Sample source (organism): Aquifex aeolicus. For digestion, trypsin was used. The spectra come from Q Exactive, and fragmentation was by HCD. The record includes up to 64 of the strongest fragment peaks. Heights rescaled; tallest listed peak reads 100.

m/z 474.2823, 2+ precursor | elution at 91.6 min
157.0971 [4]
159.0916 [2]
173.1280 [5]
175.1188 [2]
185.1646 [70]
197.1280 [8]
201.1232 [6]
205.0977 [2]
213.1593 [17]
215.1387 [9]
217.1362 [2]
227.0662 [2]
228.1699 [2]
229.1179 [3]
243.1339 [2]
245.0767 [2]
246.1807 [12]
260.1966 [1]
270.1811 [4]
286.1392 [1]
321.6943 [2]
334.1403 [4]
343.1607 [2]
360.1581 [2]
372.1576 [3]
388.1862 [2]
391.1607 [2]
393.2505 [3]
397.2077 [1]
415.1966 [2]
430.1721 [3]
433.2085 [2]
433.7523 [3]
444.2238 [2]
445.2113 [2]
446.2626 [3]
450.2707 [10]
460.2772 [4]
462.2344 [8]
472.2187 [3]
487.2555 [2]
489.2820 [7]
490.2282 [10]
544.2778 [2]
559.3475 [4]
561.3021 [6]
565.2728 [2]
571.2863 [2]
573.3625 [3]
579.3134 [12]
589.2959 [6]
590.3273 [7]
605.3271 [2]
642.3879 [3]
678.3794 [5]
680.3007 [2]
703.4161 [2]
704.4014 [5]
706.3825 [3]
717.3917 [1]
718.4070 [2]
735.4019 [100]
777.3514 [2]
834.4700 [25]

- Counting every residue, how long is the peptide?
  9 amino acid residues.

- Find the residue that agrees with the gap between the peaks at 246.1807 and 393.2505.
  They sit 147.0698 apart, and that matches phenylalanine (F) (residue mass 147.0684).

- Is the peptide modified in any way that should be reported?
  No.

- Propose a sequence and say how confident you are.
  IVGVEGFVK, probability 0.99

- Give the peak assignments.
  [(246.1807, "y2"), (393.2505, "y3"), (450.2707, "y4"), (579.3134, "y5"), (678.3794, "y6"), (735.4019, "y7"), (834.4700, "y8"), (213.1593, "b2"), (270.1811, "b3"), (228.1699, "y2-H2O"), (561.3021, "y5-H2O"), (717.3917, "y7-H2O"), (185.1646, "a2"), (157.0971, "VG internal"), (201.1232, "VE-CO internal"), (205.0977, "GF internal"), (229.1179, "VE internal"), (286.1392, "GVE internal"), (334.1403, "EGF internal"), (343.1607, "GVEG internal"), (433.2085, "VEGF internal")]

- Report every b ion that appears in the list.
  b2 and b3.

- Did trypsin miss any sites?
  It has none.

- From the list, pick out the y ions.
  y2, y3, y4, y5, y6, y7 and y8.